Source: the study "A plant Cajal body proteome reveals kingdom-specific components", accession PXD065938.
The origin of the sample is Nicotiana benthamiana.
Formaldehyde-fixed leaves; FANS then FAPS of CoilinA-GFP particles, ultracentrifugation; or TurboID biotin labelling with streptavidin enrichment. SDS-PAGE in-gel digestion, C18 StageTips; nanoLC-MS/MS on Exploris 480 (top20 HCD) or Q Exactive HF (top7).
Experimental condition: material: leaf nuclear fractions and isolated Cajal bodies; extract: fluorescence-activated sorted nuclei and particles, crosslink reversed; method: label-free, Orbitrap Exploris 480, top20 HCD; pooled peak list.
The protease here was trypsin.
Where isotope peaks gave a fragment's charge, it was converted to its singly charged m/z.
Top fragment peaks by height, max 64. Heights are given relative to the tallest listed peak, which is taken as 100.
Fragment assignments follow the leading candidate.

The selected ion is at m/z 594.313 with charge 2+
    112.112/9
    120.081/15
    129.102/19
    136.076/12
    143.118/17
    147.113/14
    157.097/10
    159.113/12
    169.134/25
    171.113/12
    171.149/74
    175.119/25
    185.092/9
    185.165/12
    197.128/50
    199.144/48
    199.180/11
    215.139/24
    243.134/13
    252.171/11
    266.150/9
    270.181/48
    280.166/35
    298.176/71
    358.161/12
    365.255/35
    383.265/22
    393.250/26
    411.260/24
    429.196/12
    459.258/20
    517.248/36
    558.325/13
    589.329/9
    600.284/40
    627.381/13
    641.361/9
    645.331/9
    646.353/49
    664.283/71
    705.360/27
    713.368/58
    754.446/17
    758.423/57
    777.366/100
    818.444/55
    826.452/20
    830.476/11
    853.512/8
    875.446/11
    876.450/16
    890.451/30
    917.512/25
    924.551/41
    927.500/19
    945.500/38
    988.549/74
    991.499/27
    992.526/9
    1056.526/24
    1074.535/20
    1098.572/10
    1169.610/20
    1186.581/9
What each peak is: y1 175.119, y4 517.248, y5 664.283, y6 777.366, y7 890.451, y8 991.499, b2 197.128, b3 298.176, b4 411.260, y5-CH4SO 600.284, y6-CH4SO 713.368, y7-CH4SO 826.452, y8-CH4SO 927.500, b3-H2O 280.166, b4-H2O 393.250, a1 112.112, a2 169.134, a3 270.181, a4 383.265
Rank 1: (+26)-LGTLLM(ox)NNNR
Certainty: doubtful, 25%
Could also be: other [leaning, 75%]
Precursor neutral mass: 1186.611 Da